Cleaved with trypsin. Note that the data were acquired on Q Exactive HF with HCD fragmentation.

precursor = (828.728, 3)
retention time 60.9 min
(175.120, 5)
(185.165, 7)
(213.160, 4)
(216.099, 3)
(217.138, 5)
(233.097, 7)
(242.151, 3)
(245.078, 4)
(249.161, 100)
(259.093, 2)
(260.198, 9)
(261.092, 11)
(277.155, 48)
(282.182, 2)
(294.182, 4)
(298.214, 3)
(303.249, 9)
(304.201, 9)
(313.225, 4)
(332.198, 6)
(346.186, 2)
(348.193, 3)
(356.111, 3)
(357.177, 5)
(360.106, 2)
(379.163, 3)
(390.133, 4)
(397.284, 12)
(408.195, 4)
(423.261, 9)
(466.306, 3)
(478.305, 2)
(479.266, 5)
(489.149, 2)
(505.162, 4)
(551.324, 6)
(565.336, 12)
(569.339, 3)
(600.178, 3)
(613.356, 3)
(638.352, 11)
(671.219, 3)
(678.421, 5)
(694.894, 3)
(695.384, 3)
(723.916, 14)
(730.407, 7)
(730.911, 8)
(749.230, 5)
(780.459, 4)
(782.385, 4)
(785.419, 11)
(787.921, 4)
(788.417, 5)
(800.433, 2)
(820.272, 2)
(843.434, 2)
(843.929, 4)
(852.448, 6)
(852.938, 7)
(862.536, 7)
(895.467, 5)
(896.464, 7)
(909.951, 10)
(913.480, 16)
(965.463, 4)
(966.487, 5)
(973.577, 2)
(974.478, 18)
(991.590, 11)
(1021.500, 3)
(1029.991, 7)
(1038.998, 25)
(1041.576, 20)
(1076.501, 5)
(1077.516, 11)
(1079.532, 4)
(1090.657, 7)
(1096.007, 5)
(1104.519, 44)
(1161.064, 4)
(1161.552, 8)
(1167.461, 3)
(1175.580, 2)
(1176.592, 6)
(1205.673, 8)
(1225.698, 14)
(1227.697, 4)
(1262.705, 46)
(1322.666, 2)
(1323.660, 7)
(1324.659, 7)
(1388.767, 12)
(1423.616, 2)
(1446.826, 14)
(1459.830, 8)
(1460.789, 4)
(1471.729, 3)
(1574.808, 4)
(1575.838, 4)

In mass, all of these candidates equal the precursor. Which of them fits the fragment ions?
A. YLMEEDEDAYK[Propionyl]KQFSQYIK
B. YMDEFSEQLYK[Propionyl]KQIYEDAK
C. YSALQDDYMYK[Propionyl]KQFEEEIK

A, peptide YLMEEDEDAYK[Propionyl]KQFSQYIK. Count the b and y ions that match: 22 for A, 2 for B and 2 for C.

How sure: 90%
Fragment matches:
  249.161 a2
  277.155 b2
  1104.519 y17^2+
  1038.998 y16^2+
  1041.576 y8
  974.478 y15^2+
  913.480 y7
  1225.698 y9
  1388.767 y10
  261.092 int ME
  785.419 y6
  638.352 y5
  909.951 y14^2+
  423.261 y3
  260.198 y2
  730.911 y11^2+ iso1
  1459.830 y11
  730.407 y11^2+
  1029.991 y16-18^2+
  233.097 int ME-28
  896.464 y7-17
  852.448 y13^2+
  551.324 y4
  788.417 y12^2+ iso1
  895.467 y7-18
  1096.007 y17-17^2+
  390.133 int MEE
  245.078 int ED
  313.225 int K[Propionyl]K
  1574.808 y12
  787.921 y12^2+
  1161.064 y18^2+
  408.195 b3
  505.162 int MEED
  843.929 y13-17^2+
  965.463 y15-18^2+
  216.099 int SQ
  379.163 int SQY
  694.894 y10^2+
  613.356 y9^2+
  348.193 int YK[Propionyl]
  489.149 int EDED
  843.434 y13-18^2+
  360.106 int DED
  259.093 int EE